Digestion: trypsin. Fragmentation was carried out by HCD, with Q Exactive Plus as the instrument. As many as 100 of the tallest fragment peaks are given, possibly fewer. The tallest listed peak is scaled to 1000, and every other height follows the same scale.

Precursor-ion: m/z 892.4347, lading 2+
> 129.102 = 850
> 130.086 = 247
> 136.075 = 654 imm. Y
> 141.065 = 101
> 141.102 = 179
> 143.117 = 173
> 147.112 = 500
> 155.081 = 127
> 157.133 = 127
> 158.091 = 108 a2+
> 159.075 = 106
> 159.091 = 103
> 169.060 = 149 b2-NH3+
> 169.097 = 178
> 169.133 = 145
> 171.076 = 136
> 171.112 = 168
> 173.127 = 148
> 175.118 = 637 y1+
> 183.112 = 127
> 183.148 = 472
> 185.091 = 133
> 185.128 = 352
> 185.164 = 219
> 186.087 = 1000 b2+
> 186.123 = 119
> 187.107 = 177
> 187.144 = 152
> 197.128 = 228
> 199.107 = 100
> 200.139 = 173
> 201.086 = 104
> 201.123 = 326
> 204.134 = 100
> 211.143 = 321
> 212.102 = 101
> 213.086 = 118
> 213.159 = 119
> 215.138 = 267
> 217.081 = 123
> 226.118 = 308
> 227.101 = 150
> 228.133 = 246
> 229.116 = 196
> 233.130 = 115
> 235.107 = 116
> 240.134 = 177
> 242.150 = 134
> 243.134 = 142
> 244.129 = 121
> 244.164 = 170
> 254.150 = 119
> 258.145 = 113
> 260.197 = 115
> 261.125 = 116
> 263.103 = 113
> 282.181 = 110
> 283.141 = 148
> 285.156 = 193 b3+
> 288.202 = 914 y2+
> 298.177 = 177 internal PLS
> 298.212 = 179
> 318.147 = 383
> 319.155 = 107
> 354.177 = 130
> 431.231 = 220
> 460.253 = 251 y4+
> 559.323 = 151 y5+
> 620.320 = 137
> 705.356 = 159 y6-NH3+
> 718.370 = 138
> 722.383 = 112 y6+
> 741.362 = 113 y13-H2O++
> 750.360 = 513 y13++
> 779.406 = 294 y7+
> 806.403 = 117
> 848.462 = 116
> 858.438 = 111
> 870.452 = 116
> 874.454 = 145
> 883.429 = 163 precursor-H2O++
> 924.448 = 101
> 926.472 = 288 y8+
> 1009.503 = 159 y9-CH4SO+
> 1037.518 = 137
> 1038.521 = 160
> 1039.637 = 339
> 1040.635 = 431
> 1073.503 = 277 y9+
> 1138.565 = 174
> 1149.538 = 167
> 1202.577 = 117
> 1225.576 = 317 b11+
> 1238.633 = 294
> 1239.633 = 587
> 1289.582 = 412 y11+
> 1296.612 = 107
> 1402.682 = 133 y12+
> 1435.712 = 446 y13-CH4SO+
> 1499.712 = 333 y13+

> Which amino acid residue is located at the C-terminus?
R, that is, arginine.

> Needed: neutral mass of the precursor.
Applying (m/z − 1.00728) × 2 yields 1782.855 Da.

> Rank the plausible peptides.
ANVPLSEM[Oxidation]FGYVGDLR
Match confidence: confident

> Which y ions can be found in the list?
y1, y2, y4, y5, y6, y7, y8, y9, y11, y12 and y13.

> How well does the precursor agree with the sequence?
From the calculated m/z, 892.4378, an error of -3.5 ppm follows.